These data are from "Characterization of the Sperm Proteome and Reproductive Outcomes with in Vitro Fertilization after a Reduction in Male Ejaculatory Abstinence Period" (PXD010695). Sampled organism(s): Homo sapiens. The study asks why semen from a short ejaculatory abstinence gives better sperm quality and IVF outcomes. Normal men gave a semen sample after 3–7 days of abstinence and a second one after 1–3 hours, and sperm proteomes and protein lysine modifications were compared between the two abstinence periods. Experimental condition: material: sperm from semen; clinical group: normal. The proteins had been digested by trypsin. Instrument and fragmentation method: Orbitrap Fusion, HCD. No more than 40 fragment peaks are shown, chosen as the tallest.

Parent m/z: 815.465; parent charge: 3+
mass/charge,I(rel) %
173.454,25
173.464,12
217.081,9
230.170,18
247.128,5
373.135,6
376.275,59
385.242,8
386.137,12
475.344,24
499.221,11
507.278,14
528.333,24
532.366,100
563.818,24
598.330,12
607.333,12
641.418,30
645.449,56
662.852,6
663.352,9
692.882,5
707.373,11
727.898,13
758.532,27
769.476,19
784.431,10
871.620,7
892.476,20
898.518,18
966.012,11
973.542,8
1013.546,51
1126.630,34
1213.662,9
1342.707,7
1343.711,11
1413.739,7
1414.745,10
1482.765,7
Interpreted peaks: 532.366 y3, 376.275 y1, 645.449 y4, 1013.546 b8, 1126.630 b9, 641.418 b5, 758.532 y5, 528.333 b4, 475.344 y2, 769.476 b6, 230.170 tag ion, 898.518 b7, 1343.711 b11 M+1, 1414.745 b12 M+1, 217.081 internal SE, 1213.662 b10, 1342.707 b11, 1413.739 b12, 871.620 y6, 373.135 internal QED
Call: [+229.1629]-AGGILQEDISEAC[+57.0215]LILGVK[+229.1629]
Reliability: 99%
Molecular formula: C102[13C]8H188N24[15N]2O33S; Matched intensity: 69%; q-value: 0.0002; Source protein: Alpha-aminoadipic semialdehyde synthase, mitochondrial (AASS, Q9UDR5); Position in protein: 75-93; Order not shown by the fragments: A1-I4